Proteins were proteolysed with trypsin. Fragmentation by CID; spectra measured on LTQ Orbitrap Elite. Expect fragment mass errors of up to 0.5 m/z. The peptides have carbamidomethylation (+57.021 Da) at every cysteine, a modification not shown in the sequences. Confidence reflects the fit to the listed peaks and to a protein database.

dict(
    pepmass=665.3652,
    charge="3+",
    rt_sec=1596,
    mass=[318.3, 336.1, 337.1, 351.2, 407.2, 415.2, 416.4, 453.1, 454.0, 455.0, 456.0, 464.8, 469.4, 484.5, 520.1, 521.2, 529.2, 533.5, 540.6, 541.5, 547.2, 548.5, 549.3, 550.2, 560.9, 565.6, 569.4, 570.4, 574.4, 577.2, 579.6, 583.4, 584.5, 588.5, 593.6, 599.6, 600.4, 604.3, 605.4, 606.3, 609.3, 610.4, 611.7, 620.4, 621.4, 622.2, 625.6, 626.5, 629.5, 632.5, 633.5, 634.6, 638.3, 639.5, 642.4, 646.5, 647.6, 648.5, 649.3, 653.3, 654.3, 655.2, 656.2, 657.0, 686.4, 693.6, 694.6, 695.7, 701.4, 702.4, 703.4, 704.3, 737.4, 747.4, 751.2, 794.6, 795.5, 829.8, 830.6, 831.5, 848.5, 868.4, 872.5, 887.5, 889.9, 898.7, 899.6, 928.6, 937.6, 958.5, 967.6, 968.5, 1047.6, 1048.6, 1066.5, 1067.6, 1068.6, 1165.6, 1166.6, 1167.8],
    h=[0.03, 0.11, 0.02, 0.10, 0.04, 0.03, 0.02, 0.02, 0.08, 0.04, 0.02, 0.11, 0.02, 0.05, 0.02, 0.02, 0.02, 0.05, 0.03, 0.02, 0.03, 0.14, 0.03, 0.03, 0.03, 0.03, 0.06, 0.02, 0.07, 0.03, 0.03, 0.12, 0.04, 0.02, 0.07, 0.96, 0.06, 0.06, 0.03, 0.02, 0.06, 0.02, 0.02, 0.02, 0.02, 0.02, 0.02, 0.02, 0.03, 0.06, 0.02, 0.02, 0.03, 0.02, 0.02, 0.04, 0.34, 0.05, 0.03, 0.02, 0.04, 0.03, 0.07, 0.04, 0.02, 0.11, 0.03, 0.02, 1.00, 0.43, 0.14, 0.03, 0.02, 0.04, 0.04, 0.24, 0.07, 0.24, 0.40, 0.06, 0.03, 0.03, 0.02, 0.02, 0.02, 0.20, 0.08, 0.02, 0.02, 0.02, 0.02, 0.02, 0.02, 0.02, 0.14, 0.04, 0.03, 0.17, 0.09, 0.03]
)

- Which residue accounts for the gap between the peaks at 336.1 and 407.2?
  gap=71.1; residue=alanine (A); residue mass=71.0

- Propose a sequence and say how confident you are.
  VVHASDKTVEVKPGMK[Acetyl]AR
P(correct): 0.99

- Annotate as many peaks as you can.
  b3 336.1, y6^2 351.2, b4 407.2, y8^2 464.8, y4 547.2, b11^2 583.4, y16^3 599.6, y5 604.3, y5 iso1 605.4, b6 609.3, b6 iso1 610.4, b12^2 647.6, y12^2 693.6, y6 701.4, y6 iso1 702.4, b7 737.4, y14^2 794.6, y15^2 829.8, y16^2 898.7, b9 937.6, b10 1066.5, b10 iso1 1067.6, b11 1165.6, b11 iso1 1166.6